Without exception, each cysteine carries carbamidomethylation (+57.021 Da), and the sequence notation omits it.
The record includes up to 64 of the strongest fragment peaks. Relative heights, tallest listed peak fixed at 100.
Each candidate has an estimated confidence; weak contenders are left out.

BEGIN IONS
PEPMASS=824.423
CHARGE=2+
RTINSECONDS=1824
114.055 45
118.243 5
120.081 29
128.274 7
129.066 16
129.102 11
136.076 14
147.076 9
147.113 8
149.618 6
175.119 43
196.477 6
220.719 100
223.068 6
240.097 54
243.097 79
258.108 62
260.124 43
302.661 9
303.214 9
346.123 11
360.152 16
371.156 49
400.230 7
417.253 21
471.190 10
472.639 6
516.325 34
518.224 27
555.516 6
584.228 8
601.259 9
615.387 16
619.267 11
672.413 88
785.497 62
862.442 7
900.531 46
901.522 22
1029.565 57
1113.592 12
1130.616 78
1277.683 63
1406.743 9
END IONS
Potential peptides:
#1 (+42.01)-AEQFTEDIGVVNKR: 99%
Formula: C71H114N20O25
Matched intensity: 74%
Bond coverage: 13 of 13
From protein: 40S ribosomal protein S19 (PF3D7_0422400, Q8IFP2)
Position in protein: 2-15
Measured neutral mass: 1646.831 Da
Order taken from the database: none
Ion assignments:
b1: 114.06
F immonium: 120.08
y1: 175.12
int. EQ-H2O: 240.10
b2: 243.10
int. EQ: 258.11
y2: 303.21
int. TED: 346.12
b3: 371.16
y3-NH3: 400.23
y3: 417.25
y4: 516.33
b4: 518.22
b5-H2O: 601.26
y5: 615.39
b5: 619.27
y6: 672.41
y7: 785.50
y8: 900.53
y9: 1029.57
y10-NH3: 1113.59
y10: 1130.62
y11: 1277.68

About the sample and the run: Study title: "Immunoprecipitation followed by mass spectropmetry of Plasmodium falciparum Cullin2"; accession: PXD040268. Species: Plasmodium falciparum 3D7. The sample: material: asexual blood-stage parasites (saponin-isolated); genotype: PfCullin-2-cDDHA knock-in (HA-tagged); treatment: bait PfCullin-2-HA; extract: anti-HA immunoprecipitate. The digest was prepared with trypsin. Instrument and fragmentation method: Q Exactive HF, HCD.